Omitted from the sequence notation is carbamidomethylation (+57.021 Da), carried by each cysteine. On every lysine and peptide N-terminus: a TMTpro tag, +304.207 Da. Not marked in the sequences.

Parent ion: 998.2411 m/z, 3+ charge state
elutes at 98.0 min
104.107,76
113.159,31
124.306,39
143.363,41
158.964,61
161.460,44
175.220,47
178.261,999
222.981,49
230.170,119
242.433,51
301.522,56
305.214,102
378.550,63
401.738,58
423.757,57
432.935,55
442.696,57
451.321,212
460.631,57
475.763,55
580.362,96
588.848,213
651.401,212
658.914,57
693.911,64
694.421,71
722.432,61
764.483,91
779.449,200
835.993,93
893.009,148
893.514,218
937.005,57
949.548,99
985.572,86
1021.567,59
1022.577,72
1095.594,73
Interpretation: LNKD(-h2o)DPIGNINLAMEIAEK
Estimated confidence: 45%
Also possible: LNKDD(-h2o)PIGNINLAMEIAEK [45%]
The site of the modification is ambiguous.
Protein match: Alpha-actinin-2 (Actn2, Q9JI91); Location: 203-221; Organism: Mus musculus
Labelled peaks for the leading candidate:
104.107,76 [none]
113.159,31 [none]
124.306,39 [none]
143.363,41 [none]
158.964,61 [none]
161.460,44 [none]
175.220,47 [none]
178.261,999 [none]
222.981,49 [none]
230.170,119 [none]
242.433,51 [none]
301.522,56 [none]
305.214,102 [tag ion]
378.550,63 [none]
401.738,58 [none]
423.757,57 [none]
432.935,55 [none]
442.696,57 [none]
451.321,212 [y1]
460.631,57 [none]
475.763,55 [none]
580.362,96 [y2]
588.848,213 [b5++]
651.401,212 [y3]
658.914,57 [none]
693.911,64 [b7++]
694.421,71 [none]
722.432,61 [b8++]
764.483,91 [y4]
779.449,200 [b9++]
835.993,93 [b10++]
893.009,148 [b11++]
893.514,218 [y5]
937.005,57 [none]
949.548,99 [b12++]
985.572,86 [none]
1021.567,59 [none]
1022.577,72 [none]
1095.594,73 [y7]

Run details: Sample from Mus musculus. The proteins underwent trypsin digestion. Instrument = Orbitrap Fusion Lumos; fragmentation = HCD.